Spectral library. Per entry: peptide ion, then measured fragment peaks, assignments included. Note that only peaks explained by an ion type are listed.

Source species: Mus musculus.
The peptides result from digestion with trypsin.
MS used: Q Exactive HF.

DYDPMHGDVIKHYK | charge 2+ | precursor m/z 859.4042
peak(70.0659, 32.9) [imm(P)]
peak(72.0815, 4.3) [imm(V)]
peak(84.0814, 19.8) [imm(K-NH3)]
peak(86.0970, 4.3) [imm(L/I)]
peak(101.1077, 2.4) [imm(K)]
peak(104.0533, 4.2) [imm(M)]
peak(110.0716, 100.0) [imm(H)]
peak(129.1024, 30.3) [y1-H2O]
peak(130.0865, 5.2) [y1-NH3]
peak(136.0757, 15.2) [imm(Y)]
peak(147.1128, 16.5) [y1]
peak(185.0922, 2.4) [internal DP-CO]
peak(195.0876, 4.0) [internal HG]
peak(201.1056, 13.3) [internal PM-CO]
peak(213.0869, 3.5) [internal DP]
peak(229.1008, 7.1) [internal PM]
peak(251.1026, 43.1) [a2]
peak(266.1610, 4.2) [internal KH]
peak(269.1068, 3.4) [internal MH]
peak(272.1239, 3.6) [internal GDV]
peak(273.1347, 13.1) [internal HY-CO]
peak(279.0975, 18.0) [b2]
peak(292.1653, 6.9) [y2-H2O]
peak(301.1294, 30.5) [internal HY]
peak(310.1152, 5.7) [internal HGD]
peak(310.1761, 47.5) [y2]
peak(366.1589, 10.3) [internal PMH]
peak(376.1140, 2.7) [b3-H2O]
peak(385.2086, 4.0) [internal GDVI]
peak(394.1243, 17.7) [b3]
peak(409.1828, 5.9) [internal HGDV]
peak(429.2236, 6.4) [y3-H2O]
peak(447.2352, 37.7) [y3]
peak(491.1776, 13.5) [b4]
peak(538.2092, 7.2) [internal PMHGD]
peak(548.7990, 7.5) [y9 2+]
peak(575.3306, 13.6) [y4]
peak(637.2763, 5.7) [internal PMHGDV]
peak(662.8464, 6.7) [y11 2+]
peak(688.4153, 3.1) [y5]
peak(731.2813, 2.8) [a6]
peak(759.2769, 2.8) [b6]
peak(787.4805, 3.2) [y6]
Estimated confidence: almost certain